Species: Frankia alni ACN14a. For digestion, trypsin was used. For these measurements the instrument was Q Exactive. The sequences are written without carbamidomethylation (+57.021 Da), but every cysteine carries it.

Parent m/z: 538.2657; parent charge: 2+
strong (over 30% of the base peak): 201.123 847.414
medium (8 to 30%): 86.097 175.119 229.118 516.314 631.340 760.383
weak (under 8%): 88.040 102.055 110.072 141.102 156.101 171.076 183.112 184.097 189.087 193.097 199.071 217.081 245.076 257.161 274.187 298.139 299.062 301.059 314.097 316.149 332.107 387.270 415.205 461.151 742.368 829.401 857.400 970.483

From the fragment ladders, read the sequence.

The precursor at m/z 538.2657, charge 2+, has a neutral mass of 1074.517 Da.

y-ion series, C-terminus onward, starting at 19.018 (water plus a proton):
y1 175.119: +156.101 = R
y2 274.187: +99.068 = V
y3 387.270: +113.083 = L/I
y4 516.314: +129.044 = E
y5 631.340: +115.026 = D
y6 760.383: +129.043 = E
y7 847.414: +87.031 = S
Remaining mass between the last y ion and MH+: 228.11 = tentatively D + L/I, or E + V, or M + P, order unknown

From the N-terminus, the b series, with one proton (1.007) as its origin:
b2 229.118: +228.111 = tentatively D + L/I, or E + V, or M + P, order unknown
b3 316.149: +87.031 = S

Reading, N- to C-terminus: {228.111}SEDELVR (unresolved stretches are given as masses). Mass does not tell L from I, so L stands for either.

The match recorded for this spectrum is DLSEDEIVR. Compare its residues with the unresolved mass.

228.111: DL, 228.111 by calculation
Its calculated mass is 1074.519 Da, and the precursor gives 1074.517.

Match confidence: very strong
Ions assigned:
a2: 201.123
y7: 847.414
y5: 631.340
b2: 229.118
immonium L/I: 86.097
y6: 760.383
y4: 516.314
y1: 175.119
y3: 387.270
internal-SE-CO: 189.087
internal-SE: 217.081
y2: 274.187
b3-H2O: 298.139
y6-H2O: 742.368
y7-H2O: 829.401
a1: 88.040
b3: 316.149
internal-SEDE: 461.151
y2-NH3: 257.161
internal-SED: 332.107
internal-ED: 245.076
immonium E: 102.055
internal-SE-H2O: 199.071
internal-SED-H2O: 314.097
y7-H2O²⁺: 415.205